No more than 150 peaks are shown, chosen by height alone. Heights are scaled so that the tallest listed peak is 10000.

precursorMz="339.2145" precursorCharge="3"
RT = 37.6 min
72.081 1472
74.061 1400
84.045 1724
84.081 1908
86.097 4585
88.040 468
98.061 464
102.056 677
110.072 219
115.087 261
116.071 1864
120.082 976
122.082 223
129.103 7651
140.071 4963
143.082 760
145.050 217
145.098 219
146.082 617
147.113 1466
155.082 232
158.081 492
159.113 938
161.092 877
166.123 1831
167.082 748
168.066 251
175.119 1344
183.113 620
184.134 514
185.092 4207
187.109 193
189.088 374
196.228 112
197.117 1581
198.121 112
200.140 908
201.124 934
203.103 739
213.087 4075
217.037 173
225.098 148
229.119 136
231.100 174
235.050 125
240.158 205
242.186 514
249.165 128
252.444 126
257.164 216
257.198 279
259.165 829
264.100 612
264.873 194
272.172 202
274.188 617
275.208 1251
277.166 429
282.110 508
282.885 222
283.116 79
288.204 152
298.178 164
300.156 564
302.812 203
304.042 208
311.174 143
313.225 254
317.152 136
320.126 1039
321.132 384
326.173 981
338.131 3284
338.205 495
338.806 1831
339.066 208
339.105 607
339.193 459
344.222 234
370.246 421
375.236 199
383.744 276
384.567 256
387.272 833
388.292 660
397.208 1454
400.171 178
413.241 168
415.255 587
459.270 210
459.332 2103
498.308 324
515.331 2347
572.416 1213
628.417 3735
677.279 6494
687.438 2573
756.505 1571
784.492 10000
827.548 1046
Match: STAKIQIVR [high]
Formula: C44H82N14O13; Precursor error: +3.0 ppm; Share of listed intensity explained: 23%; Backbone bonds with an ion: 7 of 8; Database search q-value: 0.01; Precursor neutral mass: 1014.622 Da; Residues whose order the peaks leave open: S1-T2
Peak labels:
V immonium: 72.081
T immonium: 74.061
Q-NH3 immonium: 84.045
K-NH3 immonium: 84.081
L/I immonium: 86.097
a2: 161.092
y1: 175.119
b2: 189.088
y2-NH3: 257.164
y2: 274.188
y3-NH3: 370.246
y3: 387.272
y4-NH3: 498.308
y4: 515.331
y5: 628.417
y6: 756.505
y7: 827.548

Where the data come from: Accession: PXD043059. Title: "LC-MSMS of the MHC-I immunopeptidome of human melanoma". This one is from Homo sapiens. The study maps the MHC class I immunopeptidome of human melanoma to identify tumor antigens for immunotherapy. HLA class I-bound peptides were immunopurified and sequenced by LC-MS/MS, and the peptides were identified against sample-specific databases built from RNA-sequencing. The deposited runs come from several melanoma samples (cell lines or tumor tissues), each injected once or twice, with no treatment groups. The sample: extract: MHC class I immunoprecipitated peptides. No protease was used to prepare these peptides. Mass spectrometer used: orbitrap.